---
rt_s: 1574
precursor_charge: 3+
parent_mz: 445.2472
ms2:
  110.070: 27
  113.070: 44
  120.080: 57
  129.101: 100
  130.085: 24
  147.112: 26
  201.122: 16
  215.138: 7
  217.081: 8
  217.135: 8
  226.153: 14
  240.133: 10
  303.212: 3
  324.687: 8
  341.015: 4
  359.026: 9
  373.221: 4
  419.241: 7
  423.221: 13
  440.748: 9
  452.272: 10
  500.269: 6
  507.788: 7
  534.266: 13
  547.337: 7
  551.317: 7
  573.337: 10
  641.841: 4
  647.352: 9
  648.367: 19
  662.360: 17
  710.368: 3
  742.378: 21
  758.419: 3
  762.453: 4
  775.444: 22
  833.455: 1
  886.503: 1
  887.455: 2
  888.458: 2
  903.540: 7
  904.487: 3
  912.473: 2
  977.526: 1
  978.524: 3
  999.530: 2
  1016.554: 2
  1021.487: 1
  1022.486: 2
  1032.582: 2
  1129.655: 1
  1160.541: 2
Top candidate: GMLEKIDMIRK (prob. 0.99)
Formula: C57H104N16O16S2 | Calculated monoisotopic mass: 1332.7258 Da | Error: -4.5 ppm | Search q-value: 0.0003 | Order not shown by the fragments: G1-M2, M8-I9
Annotation:
ion	m/z
y1-H2O	129.101
y1-NH3	130.085
y1	147.112
y2	303.212
y7^2	452.272
y8-H2O^2	507.788
y4	547.337
y9^2	573.337
y5	662.360
y6-NH3	758.419
y6	775.444
y7	903.540
y8	1032.582

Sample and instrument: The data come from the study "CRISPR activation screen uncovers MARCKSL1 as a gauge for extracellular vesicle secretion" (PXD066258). Sample species: Homo sapiens. The proteins were cleaved with trypsin. How were the ions fragmented? By HCD.